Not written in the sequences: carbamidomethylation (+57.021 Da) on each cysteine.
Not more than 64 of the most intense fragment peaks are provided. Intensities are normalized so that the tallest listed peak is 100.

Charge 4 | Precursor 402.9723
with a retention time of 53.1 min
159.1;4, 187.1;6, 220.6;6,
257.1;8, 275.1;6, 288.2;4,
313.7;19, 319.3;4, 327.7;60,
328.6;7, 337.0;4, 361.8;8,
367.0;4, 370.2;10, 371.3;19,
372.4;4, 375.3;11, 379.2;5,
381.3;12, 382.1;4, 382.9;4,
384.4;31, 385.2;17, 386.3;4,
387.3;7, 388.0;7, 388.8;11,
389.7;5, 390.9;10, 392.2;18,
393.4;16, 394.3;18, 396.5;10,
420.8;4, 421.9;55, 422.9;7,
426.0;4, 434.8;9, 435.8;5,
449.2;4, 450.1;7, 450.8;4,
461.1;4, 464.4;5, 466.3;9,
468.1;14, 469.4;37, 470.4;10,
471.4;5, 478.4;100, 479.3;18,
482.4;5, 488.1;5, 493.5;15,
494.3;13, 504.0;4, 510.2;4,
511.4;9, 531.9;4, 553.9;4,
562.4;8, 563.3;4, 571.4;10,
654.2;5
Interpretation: GHCIWLTPDILKR
Confidence: 90%
Modified residues: only the fixed ones
Molecular formula: C73H117N21O18S
Calculated monoisotopic mass: 1607.8606 Da
Protein: A disintegrin and metalloproteinase with thrombospondin motifs 2 (Adamts2, Q8C9W3)
Organism: Mus musculus
Measured neutral mass: 1607.860 Da
Order not fixed by the main ion series: G1-I4, P8-R13
Identified fragments: 371.3 y6++ | 421.9 y7++ | 478.4 y8++ | 571.4 y9++ | 468.1 b4 | 327.7 b5++ | 384.4 b6++ | 434.8 b7++ | 511.4 y4-H2O | 469.4 y8-H2O++ | 375.3 b6-H2O++ or y9-H2O+++ | 159.1 immonium W

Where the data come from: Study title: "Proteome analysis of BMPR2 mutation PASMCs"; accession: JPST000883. Organism(s): Mus musculus. Recorded for this sample: material: pulmonary artery smooth muscle cells; treatment: hypoxia. Digestion protease: trypsin. Instrument: Orbitrap Fusion ETD. Fragments were measured at unit resolution, so match them within 0.5 m/z.